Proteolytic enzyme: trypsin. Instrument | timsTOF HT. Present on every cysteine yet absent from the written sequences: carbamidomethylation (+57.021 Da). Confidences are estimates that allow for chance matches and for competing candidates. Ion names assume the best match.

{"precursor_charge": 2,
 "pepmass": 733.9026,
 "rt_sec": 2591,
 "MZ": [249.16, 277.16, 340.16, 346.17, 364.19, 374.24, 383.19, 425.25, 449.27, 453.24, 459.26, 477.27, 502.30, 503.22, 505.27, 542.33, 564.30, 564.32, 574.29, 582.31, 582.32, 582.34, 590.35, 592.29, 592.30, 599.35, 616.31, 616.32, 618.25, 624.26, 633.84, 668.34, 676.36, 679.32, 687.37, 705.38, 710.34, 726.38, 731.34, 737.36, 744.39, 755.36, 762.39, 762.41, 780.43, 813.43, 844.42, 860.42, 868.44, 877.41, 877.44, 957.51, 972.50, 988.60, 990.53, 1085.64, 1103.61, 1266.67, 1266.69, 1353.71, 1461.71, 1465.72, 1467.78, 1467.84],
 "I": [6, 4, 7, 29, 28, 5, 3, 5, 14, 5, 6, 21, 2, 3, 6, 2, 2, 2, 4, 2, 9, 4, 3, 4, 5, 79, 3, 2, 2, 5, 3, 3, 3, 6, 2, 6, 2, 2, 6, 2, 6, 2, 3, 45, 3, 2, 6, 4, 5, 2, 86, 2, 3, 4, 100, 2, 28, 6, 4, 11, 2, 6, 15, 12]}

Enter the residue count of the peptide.
The peptide has 12 residues.

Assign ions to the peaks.
374.24	y_3
502.30	y_4
599.35	y_5
762.41	y_6
877.44	y_7
990.53	y_8
1103.61	y_9
1266.67	y_10
633.84	y_10(2+)
1353.71	y_11
364.19	b_3
477.27	b_4
590.35	b_5
705.38	b_6
868.44	b_7
582.32	y_5-NH3
860.42	y_7-NH3
346.17	b_3-H2O
459.26	b_4-H2O
687.37	b_6-H2O
449.27	a_4
249.16	internal YI-CO
277.16	internal YI
340.16	internal PQN
453.24	internal PQNI
503.22	internal YPQN

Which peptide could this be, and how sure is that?
#1 ISYILDYPQNIK: 0.99

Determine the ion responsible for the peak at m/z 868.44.
The peak at m/z 868.44 is b_7: the first 7 residues (ISYILDY), charge 1+.